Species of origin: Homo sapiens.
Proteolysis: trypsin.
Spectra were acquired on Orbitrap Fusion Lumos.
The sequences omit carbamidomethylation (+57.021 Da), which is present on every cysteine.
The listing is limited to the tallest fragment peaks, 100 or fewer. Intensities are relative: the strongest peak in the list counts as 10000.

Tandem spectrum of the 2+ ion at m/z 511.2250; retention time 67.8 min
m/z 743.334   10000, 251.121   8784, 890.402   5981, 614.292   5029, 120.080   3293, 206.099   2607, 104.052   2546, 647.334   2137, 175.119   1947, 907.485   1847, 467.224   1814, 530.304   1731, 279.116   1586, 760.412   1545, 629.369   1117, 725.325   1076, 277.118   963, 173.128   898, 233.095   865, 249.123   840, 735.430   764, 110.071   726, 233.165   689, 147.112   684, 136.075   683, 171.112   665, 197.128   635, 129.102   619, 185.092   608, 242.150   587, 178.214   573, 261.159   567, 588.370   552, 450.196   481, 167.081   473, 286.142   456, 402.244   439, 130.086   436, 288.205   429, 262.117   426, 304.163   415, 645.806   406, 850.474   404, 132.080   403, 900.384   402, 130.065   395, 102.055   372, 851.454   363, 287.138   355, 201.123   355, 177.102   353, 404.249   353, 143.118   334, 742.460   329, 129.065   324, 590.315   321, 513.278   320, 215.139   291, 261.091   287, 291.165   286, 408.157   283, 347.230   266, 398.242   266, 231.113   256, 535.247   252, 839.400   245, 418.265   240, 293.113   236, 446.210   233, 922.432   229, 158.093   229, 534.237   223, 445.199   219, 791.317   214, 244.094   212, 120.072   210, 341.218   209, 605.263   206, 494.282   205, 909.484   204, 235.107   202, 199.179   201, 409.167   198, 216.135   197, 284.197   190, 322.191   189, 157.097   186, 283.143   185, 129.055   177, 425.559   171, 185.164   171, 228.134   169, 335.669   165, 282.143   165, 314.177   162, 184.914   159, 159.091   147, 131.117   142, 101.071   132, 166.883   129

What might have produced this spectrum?
MFEFYER
Chance of being right: 99%

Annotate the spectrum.
175.119 y1 +R; 304.163 y2 +E; 467.224 y3 +Y; 614.292 y4 +F; 743.334 y5 +E; 890.402 y6 +F; 279.116 b2 +MF; 408.157 b3 +E; 158.093 y1-NH3; 287.138 y2-NH3; 450.196 y3-NH3; 725.325 y5-H2O; 251.121 a2; 249.123 internal FE-CO; 277.118 internal FE; 293.113 internal YE; 102.055 imm(E); 104.052 imm(M); 120.080 imm(F); 136.075 imm(Y)
Probable co-eluting peptide: IGDFGLATVK, 2+, precursor 510.79. Ions: 147.112 y1; 171.112 b2; 347.230 y3; 418.265 y4; 588.370 y6; 907.485 y9